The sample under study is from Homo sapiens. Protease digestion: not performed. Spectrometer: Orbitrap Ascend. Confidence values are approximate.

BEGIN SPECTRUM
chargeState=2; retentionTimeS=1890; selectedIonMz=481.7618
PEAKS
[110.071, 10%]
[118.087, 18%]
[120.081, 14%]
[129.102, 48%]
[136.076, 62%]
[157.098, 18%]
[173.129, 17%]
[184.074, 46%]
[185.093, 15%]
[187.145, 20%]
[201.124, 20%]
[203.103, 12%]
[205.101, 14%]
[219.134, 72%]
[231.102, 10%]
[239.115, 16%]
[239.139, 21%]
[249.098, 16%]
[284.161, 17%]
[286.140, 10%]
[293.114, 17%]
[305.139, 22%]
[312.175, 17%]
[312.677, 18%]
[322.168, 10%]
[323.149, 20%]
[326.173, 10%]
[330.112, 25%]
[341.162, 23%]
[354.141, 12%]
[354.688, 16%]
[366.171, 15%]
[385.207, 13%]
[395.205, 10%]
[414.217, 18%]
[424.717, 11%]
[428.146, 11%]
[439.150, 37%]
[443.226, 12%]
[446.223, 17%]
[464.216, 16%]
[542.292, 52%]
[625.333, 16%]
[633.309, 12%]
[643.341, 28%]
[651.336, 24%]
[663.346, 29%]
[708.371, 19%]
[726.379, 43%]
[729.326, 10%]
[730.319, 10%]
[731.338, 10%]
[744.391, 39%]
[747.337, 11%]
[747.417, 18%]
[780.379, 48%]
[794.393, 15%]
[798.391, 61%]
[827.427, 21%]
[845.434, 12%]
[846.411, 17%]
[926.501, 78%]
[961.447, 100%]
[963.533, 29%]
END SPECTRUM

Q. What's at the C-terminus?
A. It is valine (V).

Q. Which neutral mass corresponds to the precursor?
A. M = (m/z − 1.00728) × 2 = 961.509 Da.

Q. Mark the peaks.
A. 118.087 is y(1) | 219.134 is y(2) | 443.226 is b(5) | 542.292 is b(6) | 643.341 is b(7) | 322.168 is b(7)(2+) | 744.391 is b(8) | 845.434 is b(9) | 201.124 is y(2)-H2O | 625.333 is b(7)-H2O | 726.379 is b(8)-H2O | 827.427 is b(9)-H2O | 414.217 is b(9)-H2O(2+) | 286.140 is internal-DAV

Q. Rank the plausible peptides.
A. GAKDAVTTTV
ID confidence: almost certain